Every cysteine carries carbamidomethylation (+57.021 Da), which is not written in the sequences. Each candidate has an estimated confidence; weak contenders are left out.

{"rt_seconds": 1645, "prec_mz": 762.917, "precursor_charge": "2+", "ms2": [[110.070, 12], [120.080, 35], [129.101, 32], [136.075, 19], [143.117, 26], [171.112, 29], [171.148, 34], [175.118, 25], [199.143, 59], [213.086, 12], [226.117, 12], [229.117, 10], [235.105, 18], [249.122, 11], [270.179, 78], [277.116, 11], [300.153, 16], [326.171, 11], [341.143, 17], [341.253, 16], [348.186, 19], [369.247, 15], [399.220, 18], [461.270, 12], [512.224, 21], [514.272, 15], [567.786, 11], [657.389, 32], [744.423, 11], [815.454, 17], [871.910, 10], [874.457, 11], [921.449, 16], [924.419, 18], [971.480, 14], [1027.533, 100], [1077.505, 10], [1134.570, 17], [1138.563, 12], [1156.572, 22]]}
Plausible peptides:
#1 VVAVEPDASPVLSGGK, 0.99
PTMs: none | Chemical formula: C67H113N17O23 | Monoisotopic mass: 1523.8195 Da | Backbone bonds with an ion: 9 of 15 | Neutral mass: 1523.819 Da | Residues the ladder does not order: P6-D7, P10-V11, S13-K16
Peak identities: y11 1027.53, b3 270.18, b2 199.14, a2 171.15, y1-H2O 129.10, y7 657.39, int VA 171.11, int VA-CO 143.12, y12 1156.57, y4 348.19, int VAVE 399.22, y9 815.45, int AVE 300.15, a4 341.25, y11++ 514.27, b4 369.25, int PD 213.09, y12-H2O 1138.56, y5 461.27, y8 744.42, int VEP 326.17, int VE 229.12

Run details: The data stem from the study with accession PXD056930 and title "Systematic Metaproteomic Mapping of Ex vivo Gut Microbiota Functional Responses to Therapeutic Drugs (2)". Conditions of this sample: organism: human gut metagenome; material: feces (ex vivo cultured gut microbiota). Protease used: trypsin. Spectra from Orbitrap Exploris 480, fragmentation method HCD.